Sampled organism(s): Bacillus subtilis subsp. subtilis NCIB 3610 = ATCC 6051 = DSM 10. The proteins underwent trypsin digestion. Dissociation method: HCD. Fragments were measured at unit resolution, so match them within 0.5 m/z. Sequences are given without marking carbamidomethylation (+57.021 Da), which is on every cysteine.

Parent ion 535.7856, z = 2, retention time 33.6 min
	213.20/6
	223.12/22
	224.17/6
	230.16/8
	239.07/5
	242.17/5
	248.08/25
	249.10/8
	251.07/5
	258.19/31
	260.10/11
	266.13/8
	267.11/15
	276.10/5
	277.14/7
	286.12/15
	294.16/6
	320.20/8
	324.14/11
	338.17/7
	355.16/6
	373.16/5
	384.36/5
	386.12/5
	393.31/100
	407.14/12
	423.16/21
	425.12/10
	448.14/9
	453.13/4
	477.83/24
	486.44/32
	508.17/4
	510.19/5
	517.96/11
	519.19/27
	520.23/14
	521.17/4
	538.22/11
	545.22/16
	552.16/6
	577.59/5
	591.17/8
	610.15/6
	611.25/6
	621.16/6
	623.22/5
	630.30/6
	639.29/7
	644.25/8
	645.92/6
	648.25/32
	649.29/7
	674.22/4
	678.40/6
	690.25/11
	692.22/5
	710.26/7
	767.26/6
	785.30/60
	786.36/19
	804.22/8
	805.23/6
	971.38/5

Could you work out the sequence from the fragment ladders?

Since the precursor at m/z 535.7856 has charge 2+, its neutral mass is 1069.557 Da.

y series | from C-terminus | start H2O + H+ (19.018):
y2 248.08: +229.06 = tentatively D + N, or K/Q + T, order unknown
y4 448.14: +200.06 = tentatively A + E, or L/I + S, or T + V, order unknown
y5 519.19: +71.05 = A
y6 648.25: +129.06 = E
y7 785.30: +137.05 = H
y8 971.38: +186.08 = W
How far from the last y ion to MH+? 99.18 = V

From a start of one proton (1.007), the b ions read from the N-terminal end:
b2 286.12: +285.11 = tentatively E + R, or V + W, order unknown
b3 423.16: +137.04 = H
b4 552.16: +129.00 = E
b5 623.22: +71.06 = A
b6 710.26: +87.04 = S
What remains between the final b ion and the whole peptide (MH+, less water)? 342.29 = tentatively R + W, order unknown

Given the precursor mass, the b ion at 710.26 and the y ion at 248.08 break bonds that are 113.23 apart: L/I

Combined: VWHEASL<229.06>. These steps give only the mass of each gap. Leu and Ile weigh the same, so both are written L.

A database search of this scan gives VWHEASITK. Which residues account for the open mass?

229.06 = TK (calculated 229.143)
The whole peptide comes to 1069.556 Da, against 1069.557 measured.

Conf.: very high
Peak identities: 248.08 [y2]; 448.14 [y4]; 519.19 [y5]; 260.10 [y5^2+]; 648.25 [y6]; 785.30 [y7]; 393.31 [y7^2+]; 971.38 [y8]; 486.44 [y8^2+]; 286.12 [b2]; 423.16 [b3]; 552.16 [b4]; 623.22 [b5]; 710.26 [b6]; 230.16 [y2-H2O]; 630.30 [y6-H2O]; 767.26 [y7-H2O]; 692.22 [b6-H2O]; 258.19 [a2]; 649.29 [y6 M+1]; 786.36 [y7 M+1]